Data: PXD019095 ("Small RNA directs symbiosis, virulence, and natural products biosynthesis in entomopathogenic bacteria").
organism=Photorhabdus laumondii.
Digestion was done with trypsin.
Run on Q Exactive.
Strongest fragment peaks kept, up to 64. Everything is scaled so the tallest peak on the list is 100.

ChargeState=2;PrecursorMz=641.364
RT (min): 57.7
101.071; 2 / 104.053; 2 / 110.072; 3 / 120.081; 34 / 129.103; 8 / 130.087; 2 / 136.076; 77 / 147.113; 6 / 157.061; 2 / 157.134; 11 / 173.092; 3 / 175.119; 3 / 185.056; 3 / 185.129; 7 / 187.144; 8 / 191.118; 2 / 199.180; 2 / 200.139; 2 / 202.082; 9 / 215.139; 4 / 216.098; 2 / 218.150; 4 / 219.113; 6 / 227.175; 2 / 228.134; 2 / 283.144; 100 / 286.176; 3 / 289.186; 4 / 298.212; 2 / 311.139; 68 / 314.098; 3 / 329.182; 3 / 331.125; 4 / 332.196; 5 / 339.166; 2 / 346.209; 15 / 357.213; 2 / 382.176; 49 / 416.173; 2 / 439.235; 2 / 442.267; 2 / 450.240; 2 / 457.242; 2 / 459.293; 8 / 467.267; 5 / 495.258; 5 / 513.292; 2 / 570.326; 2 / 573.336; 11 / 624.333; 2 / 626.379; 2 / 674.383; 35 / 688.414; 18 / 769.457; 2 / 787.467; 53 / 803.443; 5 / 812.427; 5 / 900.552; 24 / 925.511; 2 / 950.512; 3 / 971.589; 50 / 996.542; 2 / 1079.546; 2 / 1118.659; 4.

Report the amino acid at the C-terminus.
K, lysine.

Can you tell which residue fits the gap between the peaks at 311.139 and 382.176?
The spacing of 71.037 matches alanine (A), whose residue mass is 71.037.

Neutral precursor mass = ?
1280.713 Da; that is (m/z − 1.00728) times 2.

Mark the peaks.
y1 +K 147.113, y2 +A 218.150, y3 +A 289.186, y4 +G 346.209, y5 +L 459.293, y6 +N 573.336, y7 +T 674.383, y8 +L 787.467, y9 +I 900.552, y10 +A 971.589, y11 +F 1118.659, b2 +YF 311.139, b3 +A 382.176, b4 +I 495.258, y1-H2O 129.103, y1-NH3 130.087, y2-H2O 200.139, y4-NH3 329.182, y5-NH3 442.267, y8-H2O 769.457, a2 283.144, a4 467.267, internal AI-CO 157.134, internal AI 185.129, internal LT-CO 187.144, internal FA-CO 191.118, internal IL-CO 199.180, internal LT 215.139, internal TN 216.098, internal FA 219.113, internal IL 227.175, internal NL 228.134, internal AIL 298.212, internal FAI 332.196, immonium F 120.081, immonium Y 136.076

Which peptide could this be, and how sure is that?
YFAILTNLGAAK, high

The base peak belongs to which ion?
The peak at m/z 283.144 is assigned to a2, which represents the first 2 residues (YF), charge 1+, minus CO.

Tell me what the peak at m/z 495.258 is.
m/z 495.258 = b4; the first 4 residues (YFAI), charge 1+.